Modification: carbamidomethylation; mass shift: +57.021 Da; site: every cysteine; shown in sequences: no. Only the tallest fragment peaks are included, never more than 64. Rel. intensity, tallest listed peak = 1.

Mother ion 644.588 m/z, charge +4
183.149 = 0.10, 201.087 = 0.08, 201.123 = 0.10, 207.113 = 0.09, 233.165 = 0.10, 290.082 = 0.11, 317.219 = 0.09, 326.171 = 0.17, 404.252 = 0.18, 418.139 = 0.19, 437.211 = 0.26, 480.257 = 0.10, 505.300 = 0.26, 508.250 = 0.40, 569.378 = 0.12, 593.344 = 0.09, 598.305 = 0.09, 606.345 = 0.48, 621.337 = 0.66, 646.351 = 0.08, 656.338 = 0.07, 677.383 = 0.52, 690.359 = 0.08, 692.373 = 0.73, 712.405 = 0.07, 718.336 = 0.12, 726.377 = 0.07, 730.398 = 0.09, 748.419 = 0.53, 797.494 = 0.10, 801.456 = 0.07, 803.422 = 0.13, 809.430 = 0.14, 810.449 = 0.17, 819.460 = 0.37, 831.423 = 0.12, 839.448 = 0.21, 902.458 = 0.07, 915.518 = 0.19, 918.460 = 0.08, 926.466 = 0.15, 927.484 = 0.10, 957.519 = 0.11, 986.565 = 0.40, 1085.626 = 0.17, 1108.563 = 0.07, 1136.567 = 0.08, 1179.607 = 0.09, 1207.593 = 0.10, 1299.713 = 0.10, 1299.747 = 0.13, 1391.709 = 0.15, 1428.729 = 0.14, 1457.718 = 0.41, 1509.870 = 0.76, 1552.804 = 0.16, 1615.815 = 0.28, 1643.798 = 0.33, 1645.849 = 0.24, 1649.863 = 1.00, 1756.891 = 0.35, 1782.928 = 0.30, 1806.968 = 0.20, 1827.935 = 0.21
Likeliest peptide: AEVHALAFSPN[+0.9840]RYWLAAATTSGIK, probability 85%; else AEVHALAFSPNR[+0.9840]YWLAAATTSGIK, probability 10%
Modifications: deamidation on N11 | Elemental formula: C118H179N31O34 | Monoisotopic mass: 2574.3231 Da | Bond coverage: 17 of 23 | From protein: Small ribosomal subunit protein RACK1 (ASC1, P83774) | Protein's organism: Candida albicans | Neutral mass: 2574.323 Da | Residues whose order the peaks leave open: A1-E2, V3-H4, N11-Y13, G22-K24
Ion assignments for the first candidate: 201.09 (b2), 317.22 (y3), 404.25 (y4), 437.21 (b4), 480.26 (a5), 505.30 (y5), 508.25 (b5), 593.34 (a6), 606.35 (y6), 621.34 (b6), 677.38 (y7), 692.37 (b7), 718.34 (internal PN[+0.9840]RYW), 748.42 (y8), 801.46 (y9-H2O), 819.46 (y9), 839.45 (b8), 915.52 (y10-NH3), 926.47 (b9), 1179.61 (y22-NH3++), 1457.72 (b13), 1552.80 (y14), 1643.80 (b14), 1649.86 (y15), 1756.89 (b15), 1827.94 (b16)

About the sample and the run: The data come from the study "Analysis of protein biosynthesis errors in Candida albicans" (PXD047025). The specimen is from Candida albicans. The study develops mass spectrometry and bioinformatics pipelines to detect low-level amino acid misincorporation across the Candida albicans proteome. It compares a wild-type strain with an engineered strain that misincorporates leucine at high levels at CUG codons. Each lysate was split into 8 gel fractions, and the fractions were reinjected using exclusion lists. Digest: trypsin. Mass spectrometer: Q Exactive.